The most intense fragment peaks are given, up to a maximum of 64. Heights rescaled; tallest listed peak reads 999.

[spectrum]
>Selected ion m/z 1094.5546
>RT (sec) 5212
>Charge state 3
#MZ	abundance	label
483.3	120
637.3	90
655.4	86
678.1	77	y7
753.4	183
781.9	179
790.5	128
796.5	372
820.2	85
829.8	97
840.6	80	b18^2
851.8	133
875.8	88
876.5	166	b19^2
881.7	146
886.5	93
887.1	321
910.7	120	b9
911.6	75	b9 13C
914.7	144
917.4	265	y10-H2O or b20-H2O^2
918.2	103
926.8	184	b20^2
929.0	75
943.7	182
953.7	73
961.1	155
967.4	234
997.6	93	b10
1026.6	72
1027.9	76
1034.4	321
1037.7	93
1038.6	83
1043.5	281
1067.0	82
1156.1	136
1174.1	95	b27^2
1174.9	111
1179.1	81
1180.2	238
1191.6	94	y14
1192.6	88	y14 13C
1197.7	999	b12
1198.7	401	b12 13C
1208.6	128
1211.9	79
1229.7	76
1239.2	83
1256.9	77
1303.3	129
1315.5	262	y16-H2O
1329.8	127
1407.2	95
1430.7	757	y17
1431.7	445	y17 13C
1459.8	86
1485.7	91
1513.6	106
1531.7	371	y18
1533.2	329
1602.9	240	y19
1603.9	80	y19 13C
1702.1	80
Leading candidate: LIAAGNEKLSTVPSAGAVATPAAGGAAGAEATSAAEE (confidence 0.90)
PTMs: none
Molecular formula: C138H229N39O53
Bond coverage: 9 of 36
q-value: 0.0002
Observed mass: 3280.642 Da

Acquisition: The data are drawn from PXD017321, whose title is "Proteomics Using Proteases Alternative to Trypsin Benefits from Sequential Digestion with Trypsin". The sample comes from Schizosaccharomyces pombe OY26. Conditions of this sample: strain: oy26; material: whole cell lysate; extract: in-gel digest with GluC. Proteolysis: Glu-C. Instrument and fragmentation method: LTQ Orbitrap Elite, CID. Fragment m/z values are accurate only to about 0.5.